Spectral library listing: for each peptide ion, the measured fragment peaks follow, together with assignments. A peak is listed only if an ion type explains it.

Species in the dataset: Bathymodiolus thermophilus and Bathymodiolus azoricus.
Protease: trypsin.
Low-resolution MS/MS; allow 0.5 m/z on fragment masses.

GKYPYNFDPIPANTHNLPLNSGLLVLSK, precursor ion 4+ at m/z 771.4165
570.9	4	y11++
598.5	25	b10++
630.3	88	y18+++
729.5	8	y7
879.9	9	y24+++ or b24+++
935.7	26	y18-H2O++
944.6	100	y18++
972.3	12	b17++
985.4	9	b8
1049.6	11	y20++
1077.2	9	b19++
1107.4	7	y21++
1195.4	37	b10
1196.5	14	b10 13C
1237.5	9	y23++
Est. probability: 99%

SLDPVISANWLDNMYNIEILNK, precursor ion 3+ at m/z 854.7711
261.1	3	y2
374.3	8	y3
487.4	7	y4
503.8	3	y8++
512.4	8	b5
607.3	4	b6-H2O
616.3	10	y5
625.4	41	b6
712.4	5	b7
729.5	5	y6
778.9	15	b14++
783.2	8	b8
833.5	5	y13++
843.4	20	y7
890.5	11	y14++
897.5	3	b9
926.2	12	y15++
960.9	11	y16-NH3++ or y16-H2O++
969.7	100	y16++
973.9	20	b17++
1006.6	17	y8
1007.6	4	y8 13C
1026.3	19	y17++
1029.7	5	b18-H2O++
1038.6	17	b18++
1083.4	4	b10
1094.9	21	b19++
1124.1	18	y19++
1137.5	3	y9
1151.6	25	b20++
1181.3	8	y20++
1196.5	3	b11
1209.0	9	b21++
1366.5	4	y11
Est. probability: 99%

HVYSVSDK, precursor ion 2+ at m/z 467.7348
147.1	3	y1
209.2	25	a2
237.2	45	b2
349.2	4	y3
400.3	5	b3
448.2	5	y4
535.4	7	y5
568.3	3	b5-H2O
586.4	3	b5
698.3	100	y6
699.4	32	y6 13C
788.3	12	b7
789.4	7	b7 13C
797.4	20	y7
798.5	6	y7 13C
Est. probability: 99%

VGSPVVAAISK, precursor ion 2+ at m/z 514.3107
234.2	1	y2
244.2	2	b3
392.9	9	y8++
427.4	43	y9-H2O++
436.4	6	y9++
489.3	1	y5
505.4	100	prec-H2O++
588.4	2	y6
610.4	1	b7
687.5	1	y7
784.5	9	y8
794.4	1	b9
871.5	3	y9
928.5	1	y10
Est. probability: 99%

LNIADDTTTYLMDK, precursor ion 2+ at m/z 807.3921
228.1	7	b2
262.2	6	y2
341.2	14	b3
393.2	19	y3
412.2	9	b4
506.3	28	y4
527.3	6	b5
625.3	5	b6-NH3
642.4	7	b6
669.3	21	y5
684.8	7	y12-H2O++
693.9	24	y12++
726.2	6	b7-NH3
743.3	8	b7
770.5	17	y6
798.4	24	prec-H2O++
871.4	23	y7
927.3	7	b9-H2O
945.5	6	b9
972.5	27	y8
1087.5	47	y9
1091.5	9	b10-NH3
1108.5	13	b10
1184.5	5	y10-H2O
1202.5	88	y10
1203.5	13	y10 13C
1221.4	19	b11
1255.4	6	y11-H2O
1273.5	100	y11
1274.5	7	y11 13C
1352.5	13	b12
1386.6	47	y12
1467.6	9	b13
Est. probability: 99%